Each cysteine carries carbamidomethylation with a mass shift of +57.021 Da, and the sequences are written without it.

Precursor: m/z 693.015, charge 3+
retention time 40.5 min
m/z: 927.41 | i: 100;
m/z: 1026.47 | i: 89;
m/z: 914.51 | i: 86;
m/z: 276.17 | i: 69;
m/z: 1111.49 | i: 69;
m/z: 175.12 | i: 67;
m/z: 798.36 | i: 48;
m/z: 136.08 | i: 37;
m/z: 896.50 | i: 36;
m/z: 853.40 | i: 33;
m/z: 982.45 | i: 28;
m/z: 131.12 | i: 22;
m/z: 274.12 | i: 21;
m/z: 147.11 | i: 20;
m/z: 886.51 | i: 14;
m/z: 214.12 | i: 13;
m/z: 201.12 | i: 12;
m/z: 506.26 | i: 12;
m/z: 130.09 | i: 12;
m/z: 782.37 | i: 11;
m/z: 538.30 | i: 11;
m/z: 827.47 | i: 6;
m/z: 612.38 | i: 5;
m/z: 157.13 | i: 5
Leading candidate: ARGITINTSHVEYETETR
Estimated probability: 99%
Molecular formula: C87H141N27O32
Monoisotopic mass: 2076.0236 Da
Cleavages seen: 9 of 17
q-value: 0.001
Order taken from the database: A1-I6, N7-T8, Y13-E14, T15-E16
Peak annotations: [(927.41, "y7"), (1026.47, "y8"), (914.51, "b9"), (276.17, "y2"), (175.12, "y1"), (798.36, "y6"), (136.08, "imm Y"), (896.50, "b9-H2O"), (886.51, "a9"), (506.26, "y4"), (827.47, "b8"), (612.38, "b6")]

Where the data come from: The protease used was trypsin. Instrument = Q Exactive.